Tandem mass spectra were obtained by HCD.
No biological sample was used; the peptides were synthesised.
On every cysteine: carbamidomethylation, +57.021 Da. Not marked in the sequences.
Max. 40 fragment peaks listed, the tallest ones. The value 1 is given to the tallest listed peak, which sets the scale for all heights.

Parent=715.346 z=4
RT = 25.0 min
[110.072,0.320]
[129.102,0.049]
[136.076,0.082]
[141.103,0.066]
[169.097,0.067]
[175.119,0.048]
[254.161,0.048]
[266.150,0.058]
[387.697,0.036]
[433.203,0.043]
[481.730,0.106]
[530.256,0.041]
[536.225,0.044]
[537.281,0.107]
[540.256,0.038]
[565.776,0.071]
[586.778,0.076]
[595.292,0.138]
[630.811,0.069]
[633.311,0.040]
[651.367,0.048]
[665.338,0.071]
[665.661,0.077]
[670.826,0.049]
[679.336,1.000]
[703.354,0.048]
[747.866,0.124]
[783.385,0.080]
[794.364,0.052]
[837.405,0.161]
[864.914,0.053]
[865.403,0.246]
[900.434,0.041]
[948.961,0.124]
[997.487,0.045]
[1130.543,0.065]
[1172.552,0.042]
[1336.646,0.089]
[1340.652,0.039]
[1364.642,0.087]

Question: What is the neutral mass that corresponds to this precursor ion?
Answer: From (m/z − 1.00728) × 4 we get 2857.355 Da.

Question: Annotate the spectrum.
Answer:
y1 175.119
y5 536.225
y11^2 595.292
y12^2 630.811
y13^2 679.336
y14^2 747.866
y15^2 783.385
y16^2 864.914
y17^2 900.434
y18^2 948.961
y19^2 997.487
b2 254.161
b5 537.281
b7 794.364
b8 865.403
b8^2 433.203
b9^2 481.730
b10^2 530.256
b11 1130.543
b11^2 565.776
b13 1364.642
y11-NH3 1172.552
y11-NH3^2 586.778
y13-NH3^2 670.826
a8 837.405
a13 1336.646
int AP-CO 141.103
int AP 169.097
int APP 266.150
int PAYAH 540.256
imm(H) 110.072
imm(Y) 136.076

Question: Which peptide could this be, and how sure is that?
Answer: RPGPEPCAPPAYAHPAPASLRECGSGR, probability 0.99